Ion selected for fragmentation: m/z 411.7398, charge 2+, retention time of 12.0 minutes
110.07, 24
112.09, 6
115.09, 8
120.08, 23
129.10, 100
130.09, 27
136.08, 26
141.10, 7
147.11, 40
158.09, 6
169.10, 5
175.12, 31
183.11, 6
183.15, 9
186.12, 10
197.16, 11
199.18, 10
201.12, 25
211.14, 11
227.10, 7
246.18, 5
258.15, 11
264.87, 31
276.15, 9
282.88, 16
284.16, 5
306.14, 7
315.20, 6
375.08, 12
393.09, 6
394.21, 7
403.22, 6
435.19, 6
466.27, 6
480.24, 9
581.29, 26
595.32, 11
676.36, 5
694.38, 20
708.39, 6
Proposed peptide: KLTGFEK, 0.99
Calculated mass: 821.4647 Da | Error: +0.4 ppm | Neutral mass: 821.465 Da | Stretches of unproven order: G4-F5
Interpreted peaks: 147.11 is y(1)+, 276.15 is y(2)+, 480.24 is y(4)+, 581.29 is y(5)+, 694.38 is y(6)+, 676.36 is b(6)+, 129.10 is y(1)-H2O+, 130.09 is y(1)-NH3+, 258.15 is y(2)-H2O+, 403.22 is precursor-NH3++, 306.14 is internal TGF, 435.19 is internal TGFE, 120.08 is imm(F)

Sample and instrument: For digestion, trypsin was used. Precursors were fragmented using HCD; instrument: Q Exactive.